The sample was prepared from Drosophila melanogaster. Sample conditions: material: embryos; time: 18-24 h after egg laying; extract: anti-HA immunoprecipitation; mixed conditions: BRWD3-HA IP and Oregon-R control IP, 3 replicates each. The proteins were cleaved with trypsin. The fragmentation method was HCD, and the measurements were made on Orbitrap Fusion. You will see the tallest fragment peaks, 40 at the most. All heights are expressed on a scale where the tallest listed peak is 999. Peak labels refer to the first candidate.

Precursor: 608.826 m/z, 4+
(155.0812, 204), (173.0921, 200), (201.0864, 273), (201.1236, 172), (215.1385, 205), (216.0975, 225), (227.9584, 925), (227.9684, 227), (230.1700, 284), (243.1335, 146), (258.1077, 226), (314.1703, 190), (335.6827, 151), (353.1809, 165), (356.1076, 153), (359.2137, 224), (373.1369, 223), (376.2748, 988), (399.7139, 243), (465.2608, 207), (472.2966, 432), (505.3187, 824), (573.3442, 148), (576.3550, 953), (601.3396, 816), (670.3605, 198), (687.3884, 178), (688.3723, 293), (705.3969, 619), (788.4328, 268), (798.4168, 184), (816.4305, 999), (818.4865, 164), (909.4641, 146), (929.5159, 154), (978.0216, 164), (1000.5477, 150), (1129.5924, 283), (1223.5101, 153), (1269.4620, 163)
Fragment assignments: 173.0921 AE-CO internal, 201.0864 AE internal, 215.1385 LE-CO internal, 216.0975 SQ internal, 230.1700 tag ion, 243.1335 LE internal, 258.1077 QE internal, 314.1703 LAE internal, 359.2137 b(1)+, 373.1369 QED internal, 376.2748 y(1)+, 472.2966 b(2)+, 505.3187 y(2)+, 573.3442 a(3)+, 576.3550 y(3)+, 601.3396 b(3)+, 670.3605 b(4)-H2O+, 687.3884 y(4)-H2O+, 688.3723 b(4)+, 705.3969 y(4)+, 788.4328 a(5)+, 798.4168 b(5)-H2O+, 816.4305 b(5)+, 818.4865 y(5)+, 929.5159 b(6)+, 1000.5477 b(7)+, 1129.5924 b(8)+
Likeliest peptide: [TMT6plex]-ELESQLAEIQEDLEAEK[TMT6plex] (high)
Modifications: a TMT 6/10/11-plex tag on the N-terminus and a TMT 6/10/11-plex tag on K17
Matched intensity: 76%
Precursor neutral mass: 2431.275 Da
Residues the ladder does not order: I9-D12